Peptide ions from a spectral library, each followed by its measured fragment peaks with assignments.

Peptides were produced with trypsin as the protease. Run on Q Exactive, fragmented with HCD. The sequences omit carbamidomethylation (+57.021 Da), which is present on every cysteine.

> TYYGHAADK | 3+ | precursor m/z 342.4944
	72.08 <41>
	74.06 <361> = y1++
	84.04 <191>
	84.08 <231> = immonium K-NH3
	86.10 <76>
	101.07 <88>
	102.06 <82>
	110.07 <178> = immonium H
	119.05 <25>
	120.08 <19>
	129.10 <215> = y1-H2O
	130.09 <142> = y1-NH3
	136.08 <999> = immonium Y
	147.11 <149> = y1
	149.01 <18>
	155.08 <19>
	167.09 <35> = y3++
	173.09 <23>
	174.09 <25>
	175.12 <63>
	181.10 <45>
	192.10 <60>
	193.10 <64> = int YG-CO
	195.09 <104> = int GH
	202.09 <18>
	208.11 <32>
	209.10 <41> = int HA
	219.11 <27>
	221.09 <19> = int YG
	226.12 <29>
	237.12 <483> = a2
	237.16 <74>
	262.14 <66> = y2
	266.12 <81> = int GHA
	271.14 <141> = y5++
	282.13 <23>
	288.20 <79>
	292.68 <38>
	299.14 <116>
	299.65 <114> = y6++
	300.50 <18>
	329.19 <23>
	331.18 <20>
	333.18 <52> = y3
	337.16 <26>
	337.19 <80>
	358.15 <78> = int YGH
	381.18 <139> = y7++
	383.71 <21>
	392.72 <79>
	395.17 <47> = int HAAD
	401.19 <20>
	404.21 <155> = y4
	408.19 <35>
	429.19 <30> = int YGHA
	452.19 <56>
	473.32 <78>
	500.22 <34>
	537.23 <24>
	541.27 <46> = y5
	598.29 <190> = y6
	602.36 <24>
	615.25 <50>
	761.36 <57> = y7
Estimated confidence: firm

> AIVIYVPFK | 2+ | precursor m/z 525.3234
	74.12 <31>
	77.00 <39>
	84.04 <45>
	84.08 <110> = immonium K-NH3
	84.27 <27>
	86.10 <999> = immonium L/I
	87.06 <40>
	89.06 <32>
	92.05 <82>
	95.05 <45>
	97.06 <106>
	99.04 <101>
	101.06 <79>
	101.07 <44>
	102.06 <50>
	105.36 <35>
	109.06 <56>
	110.07 <32>
	111.08 <79>
	113.06 <69>
	120.08 <184> = immonium F
	123.08 <128>
	125.06 <32>
	129.10 <152> = y1-H2O
	130.09 <37> = y1-NH3
	136.08 <163> = immonium Y
	137.10 <41>
	139.08 <61>
	147.11 <193> = y1
	153.05 <40>
	157.12 <44>
	157.13 <731> = a2
	166.09 <32>
	169.08 <50>
	171.15 <39>
	173.13 <40>
	175.12 <75>
	185.13 <477> = b2
	185.16 <223> = int IV-CO
	201.12 <55>
	213.16 <131> = int IV
	217.13 <93> = int PF-CO
	226.12 <42>
	245.13 <81> = int PF
	263.13 <40>
	277.15 <43> = y2-NH3
	284.20 <95> = b3
	294.18 <102> = y2
	325.31 <31>
	376.22 <150> = int VIY
	391.23 <834> = y3
	451.74 <39>
	490.30 <103> = y4
	547.72 <34>
	653.36 <145> = y5
	722.41 <40>
	766.45 <146> = y6
	865.51 <126> = y7
	949.84 <40>
Estimated confidence: firm

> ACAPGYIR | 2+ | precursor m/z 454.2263
	67.26 <33>
	67.26 <27>
	70.07 <110> = immonium P
	72.08 <65>
	74.06 <17>
	75.15 <21>
	75.15 <24>
	84.04 <17>
	84.08 <33>
	86.10 <170> = immonium L/I
	89.07 <425>
	92.05 <18>
	101.07 <20>
	102.05 <34>
	110.07 <116>
	113.07 <16>
	115.09 <139>
	120.08 <70>
	123.08 <18>
	126.05 <25>
	129.10 <59>
	130.09 <17>
	133.04 <28> = immonium C(cam)
	136.07 <73> = immonium Y
	141.07 <132>
	141.10 <19>
	155.08 <39> = int PG
	156.08 <298>
	157.13 <22>
	158.09 <30> = y1-NH3
	159.11 <31>
	167.08 <87>
	171.15 <21>
	173.13 <25>
	175.12 <166> = y1
	184.11 <16>
	185.13 <19>
	187.05 <26>
	198.02 <18>
	204.08 <246> = a2
	212.10 <364>
	215.05 <208>
	232.07 <450> = b2
	232.10 <17>
	270.16 <21>
	271.17 <21> = y2-NH3
	288.20 <16> = y2
	303.11 <66> = b3
	303.17 <221> = y5++
	318.14 <70> = int PGY
	361.18 <18>
	403.24 <19>
	431.23 <24>
	436.18 <41>
	451.26 <19> = y3
	508.29 <118> = y4
	573.31 <21>
	588.31 <64> = y5-NH3
	605.34 <999> = y5
	658.36 <24>
	659.35 <32> = y6-NH3
	676.38 <548> = y6
	723.37 <29>
	836.41 <17> = y7
Estimated confidence: firm

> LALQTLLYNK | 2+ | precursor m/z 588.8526
	83.35 <29>
	84.04 <63> = immonium Q-NH3
	84.08 <80> = immonium K-NH3
	86.09 <49>
	86.10 <999> = immonium L/I
	92.05 <60>
	97.06 <29>
	101.07 <89> = immonium Q
	102.06 <35>
	120.08 <169>
	123.08 <34>
	129.10 <230> = y1-H2O
	130.09 <56> = y1-NH3
	136.08 <150> = immonium Y
	141.10 <33>
	143.12 <39>
	147.11 <89> = y1
	155.08 <28>
	157.13 <194> = a2
	159.07 <30>
	159.09 <41>
	169.08 <36>
	175.12 <44>
	183.15 <31>
	185.13 <247> = b2
	185.16 <35>
	187.11 <36>
	187.14 <37> = int TL-CO
	197.13 <55> = int TL-H2O
	199.18 <49> = int LL-CO
	201.12 <64>
	205.17 <28>
	215.14 <51> = int TL
	225.12 <63>
	227.17 <53> = int LL
	228.13 <67>
	230.11 <29> = int QT
	242.15 <63> = int LQ
	243.13 <38>
	251.12 <28>
	258.14 <40>
	261.15 <98> = y2
	328.22 <44> = int TLL
	362.57 <34>
	424.22 <101> = y3
	431.25 <31>
	456.27 <30>
	537.30 <100> = y4
	544.34 <44>
	550.27 <33>
	591.35 <35>
	650.39 <35> = y5
	720.37 <82>
	751.30 <30>
	751.43 <161> = y6
	861.48 <35> = y7-H2O
	862.47 <41> = y7-NH3
	863.46 <43>
	879.49 <42> = y7
	880.48 <54>
	899.46 <44>
	954.80 <30>
	992.57 <50> = y8
	1064.62 <35>
Estimated confidence: firm